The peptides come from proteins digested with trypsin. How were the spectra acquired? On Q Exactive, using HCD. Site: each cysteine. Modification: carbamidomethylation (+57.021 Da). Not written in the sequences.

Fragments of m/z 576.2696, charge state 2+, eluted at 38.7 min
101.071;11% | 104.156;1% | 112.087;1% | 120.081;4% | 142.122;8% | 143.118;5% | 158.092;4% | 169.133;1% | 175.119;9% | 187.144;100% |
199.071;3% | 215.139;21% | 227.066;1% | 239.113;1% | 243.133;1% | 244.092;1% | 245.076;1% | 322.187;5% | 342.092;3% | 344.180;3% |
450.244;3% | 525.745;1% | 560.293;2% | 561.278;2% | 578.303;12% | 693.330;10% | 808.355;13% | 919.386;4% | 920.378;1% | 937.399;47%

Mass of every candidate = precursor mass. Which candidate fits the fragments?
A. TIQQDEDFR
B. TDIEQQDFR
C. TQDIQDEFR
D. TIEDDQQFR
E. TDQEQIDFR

Option: D; peptide: TIEDDQQFR. The counts of b and y ions that match are 5 for A, 4 for B, 3 for C, 10 for D and 3 for E.

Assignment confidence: very strong
Peak identities: 101.07 imm(Q), 112.09 imm(R-NH3), 120.08 imm(F), 158.09 y1-NH3, 175.12 y1, 187.14 a2, 215.14 b2, 227.07 int ED-H2O, 243.13 int IE, 244.09 int DQ, 245.08 int ED, 322.19 y2, 344.18 b3, 450.24 y3, 525.75 y8++, 560.29 y4-H2O, 561.28 y4-NH3, 578.30 y4, 693.33 y5, 808.36 y6, 919.39 y7-H2O, 920.38 y7-NH3, 937.40 y7